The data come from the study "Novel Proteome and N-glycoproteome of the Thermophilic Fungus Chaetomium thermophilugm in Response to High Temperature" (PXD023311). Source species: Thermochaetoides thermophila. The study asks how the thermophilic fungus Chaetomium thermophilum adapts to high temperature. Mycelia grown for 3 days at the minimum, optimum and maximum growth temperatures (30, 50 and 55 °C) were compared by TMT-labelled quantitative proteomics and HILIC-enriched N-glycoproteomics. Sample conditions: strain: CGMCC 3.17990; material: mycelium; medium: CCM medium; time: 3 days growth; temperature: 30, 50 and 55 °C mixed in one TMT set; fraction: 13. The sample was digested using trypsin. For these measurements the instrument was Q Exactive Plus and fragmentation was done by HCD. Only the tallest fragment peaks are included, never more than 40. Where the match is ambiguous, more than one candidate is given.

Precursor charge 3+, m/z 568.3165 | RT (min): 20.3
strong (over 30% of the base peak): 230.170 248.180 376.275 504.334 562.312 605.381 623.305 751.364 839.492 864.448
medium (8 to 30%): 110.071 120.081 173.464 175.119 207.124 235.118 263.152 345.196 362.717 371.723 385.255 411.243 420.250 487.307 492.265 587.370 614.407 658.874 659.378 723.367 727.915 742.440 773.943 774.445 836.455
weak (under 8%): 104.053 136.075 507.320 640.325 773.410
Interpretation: (tmt)-DFMQLPHTQK(tmt)
Match probability: 0.99
Alternatives: none
Mods: a TMT 6/10/11-plex tag on the N-terminus and a TMT 6/10/11-plex tag on K10; Chemical formula: C71[13C]8H125N17[15N]2O20S; Monoisotopic mass: 1701.9278 Da; Precursor error: -0.1 ppm; Bond coverage: 9 of 9; Protein match: Nucleolar protein 2 (CTHT_0072950, G0SHQ0); Position in protein: 479-488; Taxon: Chaetomium thermophilum; Measured neutral mass: 1701.928 Da
Annotated peaks:
751.364  b4
605.381  y3
864.448  b5
623.305  b3
839.492  y5
376.275  y1
562.312  p-H2O+++
504.334  y2
230.170  tag ion
742.440  y4
235.118  internal-PH
110.071  H immonium
492.265  b2
420.250  y5++
411.243  y5-H2O++
371.723  y4++
207.124  internal-PH-CO
723.367  a4
587.370  y3-H2O
836.455  a5
120.081  F immonium
362.717  y4-H2O++
345.196  b1
487.307  y2-NH3
104.053  M immonium